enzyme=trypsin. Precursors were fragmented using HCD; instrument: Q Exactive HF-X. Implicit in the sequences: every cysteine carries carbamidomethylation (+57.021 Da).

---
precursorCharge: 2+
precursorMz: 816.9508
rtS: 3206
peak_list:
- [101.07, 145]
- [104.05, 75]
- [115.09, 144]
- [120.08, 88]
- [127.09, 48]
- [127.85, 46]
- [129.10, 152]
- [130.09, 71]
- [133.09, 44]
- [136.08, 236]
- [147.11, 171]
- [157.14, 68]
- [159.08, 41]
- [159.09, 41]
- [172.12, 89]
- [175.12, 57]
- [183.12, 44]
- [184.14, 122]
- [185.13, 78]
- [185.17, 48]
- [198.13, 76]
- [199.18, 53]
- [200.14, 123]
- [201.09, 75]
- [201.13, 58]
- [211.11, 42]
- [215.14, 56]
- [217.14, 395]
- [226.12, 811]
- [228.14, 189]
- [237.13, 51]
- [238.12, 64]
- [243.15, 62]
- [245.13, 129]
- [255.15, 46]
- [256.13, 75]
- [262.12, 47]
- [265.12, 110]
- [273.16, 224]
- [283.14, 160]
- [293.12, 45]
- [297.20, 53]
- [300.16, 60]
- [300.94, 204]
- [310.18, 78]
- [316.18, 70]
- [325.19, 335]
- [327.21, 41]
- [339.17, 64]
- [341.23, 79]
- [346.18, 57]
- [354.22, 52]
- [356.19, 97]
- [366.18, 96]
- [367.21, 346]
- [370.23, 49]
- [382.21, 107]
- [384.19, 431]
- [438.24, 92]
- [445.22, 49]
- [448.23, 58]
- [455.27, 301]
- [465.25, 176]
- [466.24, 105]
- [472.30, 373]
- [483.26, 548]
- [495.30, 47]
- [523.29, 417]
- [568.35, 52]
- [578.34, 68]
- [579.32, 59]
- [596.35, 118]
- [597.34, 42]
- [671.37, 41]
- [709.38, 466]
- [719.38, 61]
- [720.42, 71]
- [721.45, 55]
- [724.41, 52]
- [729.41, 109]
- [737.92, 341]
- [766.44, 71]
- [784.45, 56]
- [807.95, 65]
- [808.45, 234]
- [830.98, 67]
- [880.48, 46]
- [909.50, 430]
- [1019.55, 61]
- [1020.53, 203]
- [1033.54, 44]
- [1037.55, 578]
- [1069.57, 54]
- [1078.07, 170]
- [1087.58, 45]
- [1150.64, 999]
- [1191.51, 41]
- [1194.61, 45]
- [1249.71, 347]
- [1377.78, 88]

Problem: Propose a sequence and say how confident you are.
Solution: TGPQVIQTVWGVGYK
Probability correct: 99%

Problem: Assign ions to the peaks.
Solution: 101.07 = imm Q; 129.10 = y1-H2O; 130.09 = y1-NH3; 136.08 = imm Y; 147.11 = y1; 159.08 = b2; 159.09 = imm W; 183.12 = TV-H2O internal; 198.13 = PQ-CO internal; 201.13 = TV internal; 226.12 = PQ internal; 228.14 = a3; 238.12 = b3-H2O; 256.13 = b3; 283.14 = GPQ internal; 310.18 = y2; 325.19 = PQV internal; 341.23 = QVI internal; 366.18 = b4-H2O; 367.21 = y3; 382.21 = GPQV internal; 384.19 = b4; 455.27 = a5; 465.25 = b5-H2O; 466.24 = b5-NH3; 483.26 = b5; 523.29 = y5; 568.35 = a6; 578.34 = b6-H2O; 579.32 = b6-NH3; 596.35 = b6; 709.38 = y6; 724.41 = b7; 729.41 = y13-NH3++; 737.92 = y13++; 807.95 = parent-H2O++; 808.45 = y7; 909.50 = y8; 1019.55 = y9-H2O; 1020.53 = y9-NH3; 1037.55 = y9; 1150.64 = y10; 1249.71 = y11; 1377.78 = y12

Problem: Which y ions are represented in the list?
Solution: y1, y2, y3, y5, y6, y7, y8, y9, y10, y11, y12 and y13.

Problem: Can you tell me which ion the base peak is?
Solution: Peak m/z 1150.64 -> y10: the last 10 residues (IQTVWGVGYK), charge 1+.